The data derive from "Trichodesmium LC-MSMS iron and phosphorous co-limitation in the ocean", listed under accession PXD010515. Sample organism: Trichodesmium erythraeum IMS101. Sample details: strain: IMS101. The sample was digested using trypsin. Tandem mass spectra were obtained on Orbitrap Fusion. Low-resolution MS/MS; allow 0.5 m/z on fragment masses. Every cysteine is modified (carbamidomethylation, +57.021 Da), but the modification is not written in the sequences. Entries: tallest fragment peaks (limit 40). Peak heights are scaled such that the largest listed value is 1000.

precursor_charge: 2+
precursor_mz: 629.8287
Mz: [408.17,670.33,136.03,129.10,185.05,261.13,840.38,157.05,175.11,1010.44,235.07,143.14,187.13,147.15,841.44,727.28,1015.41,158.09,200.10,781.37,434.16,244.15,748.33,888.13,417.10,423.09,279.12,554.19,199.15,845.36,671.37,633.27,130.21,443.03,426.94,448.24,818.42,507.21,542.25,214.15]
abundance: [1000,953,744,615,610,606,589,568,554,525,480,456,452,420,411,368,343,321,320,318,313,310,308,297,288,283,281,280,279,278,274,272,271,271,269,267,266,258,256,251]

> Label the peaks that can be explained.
{"y3+": 408.17, "y5+": 670.33, "immonium Y": 136.03, "y1-H2O+": 129.10, "b2+": 185.05, "y2+": 261.13, "y7+": 840.38, "a2+": 157.05, "y1+": 147.15, "y7+ 13C": 841.44, "a3+": 244.15, "y5+ 13C": 671.37, "a5+": 448.24, "y4+": 507.21}

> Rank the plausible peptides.
IASM[+15.9949]GIYVFNK
Reliability: very high
Next best: none found

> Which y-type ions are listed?
y1, y2, y3, y4, y5 and y7.

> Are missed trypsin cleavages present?
No missed sites.